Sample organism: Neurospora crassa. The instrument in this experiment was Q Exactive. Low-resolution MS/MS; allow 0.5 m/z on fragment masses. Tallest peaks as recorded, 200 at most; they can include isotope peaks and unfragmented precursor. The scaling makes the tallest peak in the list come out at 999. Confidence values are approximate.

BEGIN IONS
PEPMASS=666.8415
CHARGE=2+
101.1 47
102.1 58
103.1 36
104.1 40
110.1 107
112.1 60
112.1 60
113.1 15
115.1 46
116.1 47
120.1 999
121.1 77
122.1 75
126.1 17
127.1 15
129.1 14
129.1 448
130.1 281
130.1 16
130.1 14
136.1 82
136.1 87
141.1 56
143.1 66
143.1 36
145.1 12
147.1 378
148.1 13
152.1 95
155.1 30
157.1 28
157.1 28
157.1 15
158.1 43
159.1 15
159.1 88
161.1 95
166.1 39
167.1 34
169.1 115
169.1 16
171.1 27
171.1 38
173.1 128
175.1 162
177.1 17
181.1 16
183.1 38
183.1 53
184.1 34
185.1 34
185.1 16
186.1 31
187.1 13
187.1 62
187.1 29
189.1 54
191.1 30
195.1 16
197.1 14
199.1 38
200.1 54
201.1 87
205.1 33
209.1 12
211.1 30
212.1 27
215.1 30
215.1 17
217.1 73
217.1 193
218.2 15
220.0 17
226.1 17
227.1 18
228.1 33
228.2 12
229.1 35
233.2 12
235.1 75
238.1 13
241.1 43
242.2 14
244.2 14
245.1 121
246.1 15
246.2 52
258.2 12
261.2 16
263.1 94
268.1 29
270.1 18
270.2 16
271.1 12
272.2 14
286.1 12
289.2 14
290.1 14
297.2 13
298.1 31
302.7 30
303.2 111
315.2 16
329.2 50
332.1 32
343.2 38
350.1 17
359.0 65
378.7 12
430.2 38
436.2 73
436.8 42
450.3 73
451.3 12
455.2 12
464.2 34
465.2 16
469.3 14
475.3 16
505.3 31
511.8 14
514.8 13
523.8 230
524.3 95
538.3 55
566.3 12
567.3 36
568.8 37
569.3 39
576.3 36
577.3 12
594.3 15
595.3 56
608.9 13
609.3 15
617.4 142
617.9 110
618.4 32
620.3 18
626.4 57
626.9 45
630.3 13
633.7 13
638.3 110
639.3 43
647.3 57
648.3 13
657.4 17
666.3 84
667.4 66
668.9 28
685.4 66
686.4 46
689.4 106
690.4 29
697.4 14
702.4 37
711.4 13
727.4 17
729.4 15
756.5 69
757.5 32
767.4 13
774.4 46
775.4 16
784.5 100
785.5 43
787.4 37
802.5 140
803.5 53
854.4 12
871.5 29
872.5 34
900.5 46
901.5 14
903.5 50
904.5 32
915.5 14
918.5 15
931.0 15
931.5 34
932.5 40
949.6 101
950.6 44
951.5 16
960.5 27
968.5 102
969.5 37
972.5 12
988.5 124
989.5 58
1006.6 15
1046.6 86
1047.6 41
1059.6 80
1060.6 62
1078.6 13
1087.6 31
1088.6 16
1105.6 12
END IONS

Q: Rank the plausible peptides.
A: TSPFIGRFS(+79.97)IK
Chance of being right: 99%

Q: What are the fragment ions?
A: 147.1 is y1 +K; 787.4 is y6; 900.5 is y7 +I; 189.1 is b2 +TS; 129.1 is y1-H2O; 329.2 is y3-H3PO4; 689.4 is y6-H3PO4; 802.5 is y7-H3PO4; 949.6 is y8-H3PO4; 1046.6 is y9-H3PO4; 523.8 is y9-H3PO4(2+); 171.1 is b2-H2O; 268.1 is b3-H2O; 161.1 is a2; 617.9 is parent-H3PO4(2+); 120.1 is F immonium; 690.4 is y6-H3PO4 13C; 803.5 is y7-H3PO4 13C; 901.5 is y7 13C; 950.6 is y8-H3PO4 13C

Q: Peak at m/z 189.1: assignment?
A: m/z 189.1 represents b2, namely the first 2 residues (TS), charge 1+.

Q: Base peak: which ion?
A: Ion F immonium is the peak at m/z 120.1: the immonium ion of phenylalanine.

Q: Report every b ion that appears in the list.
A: b2.